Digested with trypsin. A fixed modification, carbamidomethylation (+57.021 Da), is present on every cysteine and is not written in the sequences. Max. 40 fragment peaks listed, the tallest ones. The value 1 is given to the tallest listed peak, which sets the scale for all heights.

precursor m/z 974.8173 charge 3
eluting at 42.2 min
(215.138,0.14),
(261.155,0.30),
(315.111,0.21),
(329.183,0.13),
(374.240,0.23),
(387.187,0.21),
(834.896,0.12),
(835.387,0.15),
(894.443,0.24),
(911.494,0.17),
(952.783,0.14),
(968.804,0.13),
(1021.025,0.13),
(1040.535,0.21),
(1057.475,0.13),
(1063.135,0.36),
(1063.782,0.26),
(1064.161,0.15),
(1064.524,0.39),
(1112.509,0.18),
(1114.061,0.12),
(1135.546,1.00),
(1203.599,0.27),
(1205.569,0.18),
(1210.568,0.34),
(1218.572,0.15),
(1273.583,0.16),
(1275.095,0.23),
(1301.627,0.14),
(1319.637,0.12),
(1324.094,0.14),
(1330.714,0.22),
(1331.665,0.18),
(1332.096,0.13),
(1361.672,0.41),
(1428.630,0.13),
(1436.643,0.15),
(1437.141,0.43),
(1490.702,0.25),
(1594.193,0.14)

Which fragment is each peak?
b12 at 1135.546 | y12 at 1361.672 | b11 at 1064.524 | y2 at 261.155 | y10 at 1203.599 | y13 at 1490.702 | y16++ at 894.443 | y3 at 374.240 | b25++ at 1275.095 | int. SIEG at 387.187 | y9 at 1040.535 | y23++ at 1205.569 | y8 at 911.494 | b24++ at 1218.572 | b2 at 215.138 | b14-H2O at 1301.627 | parent-H2O+++ at 968.804 | b3 at 329.183 | b14 at 1319.637

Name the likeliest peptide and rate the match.
TLNALADHGNGAPSIEGTYEESHAIINK, 0.99

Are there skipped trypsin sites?
Missed cleavages: none.